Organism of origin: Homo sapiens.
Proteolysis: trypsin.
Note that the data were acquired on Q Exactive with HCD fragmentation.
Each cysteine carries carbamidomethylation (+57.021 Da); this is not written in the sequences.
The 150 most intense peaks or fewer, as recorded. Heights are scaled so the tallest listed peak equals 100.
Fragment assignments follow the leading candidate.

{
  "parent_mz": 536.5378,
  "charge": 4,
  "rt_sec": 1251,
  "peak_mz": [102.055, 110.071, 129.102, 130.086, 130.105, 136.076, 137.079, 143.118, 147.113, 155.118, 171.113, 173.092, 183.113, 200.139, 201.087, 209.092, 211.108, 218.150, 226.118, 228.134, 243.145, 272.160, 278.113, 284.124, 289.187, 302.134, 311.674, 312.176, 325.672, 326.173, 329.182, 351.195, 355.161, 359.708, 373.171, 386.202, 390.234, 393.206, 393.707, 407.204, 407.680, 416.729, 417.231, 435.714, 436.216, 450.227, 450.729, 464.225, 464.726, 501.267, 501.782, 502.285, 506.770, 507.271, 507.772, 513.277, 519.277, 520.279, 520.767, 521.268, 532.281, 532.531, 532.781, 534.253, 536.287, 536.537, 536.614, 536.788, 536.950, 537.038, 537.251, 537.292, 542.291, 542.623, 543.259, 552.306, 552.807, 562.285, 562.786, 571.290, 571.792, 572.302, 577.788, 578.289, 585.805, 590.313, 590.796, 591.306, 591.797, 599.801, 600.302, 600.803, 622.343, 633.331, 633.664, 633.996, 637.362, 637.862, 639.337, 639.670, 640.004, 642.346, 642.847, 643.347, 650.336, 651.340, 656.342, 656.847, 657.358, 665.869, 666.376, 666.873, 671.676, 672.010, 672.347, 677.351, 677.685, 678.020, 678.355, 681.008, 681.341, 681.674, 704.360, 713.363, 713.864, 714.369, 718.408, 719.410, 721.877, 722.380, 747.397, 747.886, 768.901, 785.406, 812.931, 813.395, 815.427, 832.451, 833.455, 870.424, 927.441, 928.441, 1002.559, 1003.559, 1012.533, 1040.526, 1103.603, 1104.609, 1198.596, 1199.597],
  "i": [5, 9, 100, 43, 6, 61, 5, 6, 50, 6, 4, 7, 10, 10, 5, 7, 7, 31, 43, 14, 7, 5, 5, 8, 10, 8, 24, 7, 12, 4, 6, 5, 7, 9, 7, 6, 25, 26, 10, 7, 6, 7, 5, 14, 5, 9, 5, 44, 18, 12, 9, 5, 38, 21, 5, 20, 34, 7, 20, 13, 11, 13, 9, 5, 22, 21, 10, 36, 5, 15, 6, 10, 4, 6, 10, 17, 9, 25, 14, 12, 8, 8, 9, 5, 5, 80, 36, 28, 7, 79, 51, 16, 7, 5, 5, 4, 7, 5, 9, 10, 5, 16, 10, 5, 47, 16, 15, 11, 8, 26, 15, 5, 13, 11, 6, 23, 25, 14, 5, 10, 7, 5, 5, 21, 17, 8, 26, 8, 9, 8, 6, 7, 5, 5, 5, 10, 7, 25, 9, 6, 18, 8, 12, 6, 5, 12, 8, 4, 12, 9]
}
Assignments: {"147.113": "y1 +K", "218.150": "y2 +A", "289.187": "y3 +A", "390.234": "y4 +T", "519.277": "y5 +E", "590.313": "y6 +A", "718.408": "y7 +K", "359.708": "y7++", "832.451": "y8 +N", "416.729": "y8++", "1002.559": "y10 +GL", "501.782": "y10++", "1103.603": "y11 +T", "552.306": "y11++", "637.362": "y13++ +GL", "665.869": "y14++ +G", "747.397": "y15++ +Y", "639.337": "y18+++ +ERH", "677.351": "y19+++ +N", "228.134": "b2 +LN", "513.277": "b4 +ER", "650.336": "b5 +H", "325.672": "b5++", "813.395": "b6 +Y", "407.204": "b6++", "870.424": "b7 +G", "435.714": "b7++", "927.441": "b8 +G", "464.225": "b8++", "1040.526": "b9 +L", "520.767": "b9++", "571.290": "b10++ +T", "1198.596": "b11 +G", "599.801": "b11++", "656.342": "b12++ +L", "713.363": "b13++ +N", "812.931": "b15++ +KA", "542.291": "b15+++", "129.102": "y1-H2O", "130.086": "y1-NH3", "272.160": "y3-NH3", "501.267": "y5-H2O", "572.302": "y6-H2O", "351.195": "y7-NH3++", "815.427": "y8-NH3", "657.358": "y14-NH3++", "211.108": "b2-NH3", "562.285": "b10-H2O++", "590.796": "b11-H2O++", "704.360": "b13-H2O++", "768.901": "b14-NH3++", "200.139": "a2", "329.182": "a3", "622.343": "a5", "785.406": "a6", "1012.533": "a9", "532.281": "precursor-NH3++++", "536.537": "precursor++++", "143.118": "internal GL-CO", "171.113": "internal GL", "173.092": "internal TA", "201.087": "internal AE", "243.145": "internal NK", "278.113": "internal YGG", "284.124": "internal AET-H2O", "302.134": "internal AET", "373.171": "internal AETA", "386.202": "internal TGLN", "537.251": "internal NERH", "102.055": "E immonium", "110.071": "H immonium", "136.076": "Y immonium", "130.105": "y1-H2O M+1", "137.079": "Y immonium M+1", "326.173": "b5++ M+1", "417.231": "y8++ M+1", "436.216": "b7++ M+1", "464.726": "b8++ M+1", "502.285": "y10++ M+1", "520.279": "y5 M+1", "521.268": "b9++ M+1", "532.531": "precursor-NH3++++ M+1", "532.781": "precursor-NH3++++ M+2", "536.788": "precursor++++ M+1", "537.038": "precursor++++ M+2", "537.292": "precursor++++ M+3", "542.623": "b15+++ M+1", "552.807": "y11++ M+1", "562.786": "b10-H2O++ M+1", "571.792": "b10++ M+1", "600.302": "b11++ M+1", "600.803": "b11++ M+2", "637.862": "y13++ M+1", "639.670": "y18+++ M+1", "640.004": "y18+++ M+2", "651.340": "b5 M+1", "656.847": "b12++ M+1", "666.376": "y14++ M+1", "666.873": "y14++ M+2", "677.685": "y19+++ M+1", "678.020": "y19+++ M+2", "678.355": "y19+++ M+3", "713.864": "b13++ M+1", "714.369": "b13++ M+2", "719.410": "y7 M+1", "833.455": "y8 M+1", "928.441": "b8 M+1", "1003.559": "y10 M+1", "1104.609": "y11 M+1", "1199.597": "b11 M+1"}
Possible peptides:
1. LNERHYGGLTGLNKAETAAK (99%)
Elemental formula: C92H151N29O30
Precursor error: +1.8 ppm
Matched intensity: 79%
Order not fixed by the main ion series: E3-R4